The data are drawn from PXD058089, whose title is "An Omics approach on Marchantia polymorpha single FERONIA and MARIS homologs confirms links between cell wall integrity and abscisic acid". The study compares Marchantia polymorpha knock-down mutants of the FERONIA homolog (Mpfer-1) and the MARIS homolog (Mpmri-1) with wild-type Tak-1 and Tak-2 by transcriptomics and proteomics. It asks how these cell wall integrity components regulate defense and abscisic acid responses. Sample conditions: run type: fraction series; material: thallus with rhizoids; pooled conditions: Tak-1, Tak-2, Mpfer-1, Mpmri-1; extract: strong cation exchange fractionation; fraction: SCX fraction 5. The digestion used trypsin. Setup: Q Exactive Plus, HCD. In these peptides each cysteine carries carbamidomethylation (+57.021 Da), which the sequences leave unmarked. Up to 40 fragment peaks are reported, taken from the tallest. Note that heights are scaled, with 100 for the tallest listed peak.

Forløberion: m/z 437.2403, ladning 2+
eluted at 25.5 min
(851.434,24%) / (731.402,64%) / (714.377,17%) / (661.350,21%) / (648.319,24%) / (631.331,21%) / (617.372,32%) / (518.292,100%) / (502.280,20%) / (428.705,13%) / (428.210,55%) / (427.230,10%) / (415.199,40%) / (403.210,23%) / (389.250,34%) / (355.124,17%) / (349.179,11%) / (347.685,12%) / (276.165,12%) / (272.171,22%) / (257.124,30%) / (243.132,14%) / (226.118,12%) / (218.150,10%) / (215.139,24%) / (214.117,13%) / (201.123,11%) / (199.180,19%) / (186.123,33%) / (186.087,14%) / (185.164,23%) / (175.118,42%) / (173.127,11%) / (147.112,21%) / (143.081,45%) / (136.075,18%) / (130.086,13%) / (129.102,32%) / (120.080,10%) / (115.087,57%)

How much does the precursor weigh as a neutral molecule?
Using (m/z − 1.00728) × 2, the mass is 872.466 Da.

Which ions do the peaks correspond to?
{"y4": 518.292, "y6": 731.402, "a2": 115.087, "b2": 143.081, "y1": 175.118, "y3": 389.250, "internal-NV-28": 186.123, "b3": 257.124, "internal-LT": 215.139, "y6-17": 714.377, "internal-AN": 186.087, "internal-EL": 243.132, "internal-NV": 214.117, "y2": 276.165}

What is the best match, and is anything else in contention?
AANVELTR, probability 0.90

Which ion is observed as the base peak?
The peak at m/z 518.292 belongs to y4, i.e. the last 4 residues (ELTR), charge 1+.